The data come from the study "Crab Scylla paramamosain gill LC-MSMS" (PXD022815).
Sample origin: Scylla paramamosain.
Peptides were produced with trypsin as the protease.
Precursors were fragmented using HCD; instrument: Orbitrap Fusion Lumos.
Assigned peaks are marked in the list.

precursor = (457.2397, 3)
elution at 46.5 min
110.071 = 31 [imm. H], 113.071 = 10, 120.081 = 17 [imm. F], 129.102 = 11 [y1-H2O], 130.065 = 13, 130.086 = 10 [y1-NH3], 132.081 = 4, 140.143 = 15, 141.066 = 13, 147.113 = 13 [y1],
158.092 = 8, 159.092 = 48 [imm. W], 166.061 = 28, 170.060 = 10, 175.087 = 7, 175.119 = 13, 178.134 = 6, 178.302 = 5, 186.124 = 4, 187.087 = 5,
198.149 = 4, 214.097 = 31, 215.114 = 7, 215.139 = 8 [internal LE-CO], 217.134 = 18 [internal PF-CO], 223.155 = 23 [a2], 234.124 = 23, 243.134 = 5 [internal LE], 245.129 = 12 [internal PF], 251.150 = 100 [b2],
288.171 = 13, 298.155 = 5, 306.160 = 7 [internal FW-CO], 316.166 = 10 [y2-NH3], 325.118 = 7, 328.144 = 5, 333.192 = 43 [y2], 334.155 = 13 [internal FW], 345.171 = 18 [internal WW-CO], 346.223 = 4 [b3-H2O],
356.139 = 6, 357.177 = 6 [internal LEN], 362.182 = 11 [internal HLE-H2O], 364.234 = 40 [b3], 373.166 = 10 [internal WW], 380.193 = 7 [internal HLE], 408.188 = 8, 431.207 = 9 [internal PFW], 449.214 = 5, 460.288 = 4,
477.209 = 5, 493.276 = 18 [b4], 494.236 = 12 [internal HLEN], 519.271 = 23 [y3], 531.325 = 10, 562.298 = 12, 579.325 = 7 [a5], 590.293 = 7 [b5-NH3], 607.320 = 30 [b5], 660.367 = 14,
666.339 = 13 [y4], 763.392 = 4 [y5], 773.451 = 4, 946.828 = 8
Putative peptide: IHLENPFWWK
Certainty: 0.99
Alternatives: n/a
Modifications: none
Elemental formula: C69H92N16O14
Calculated mass: 1368.6979 Da
Error: -0.5 ppm
Intensity explained: 65%
Bond coverage: 8 of 9
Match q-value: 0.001
Cleavage: one end was not made by the enzyme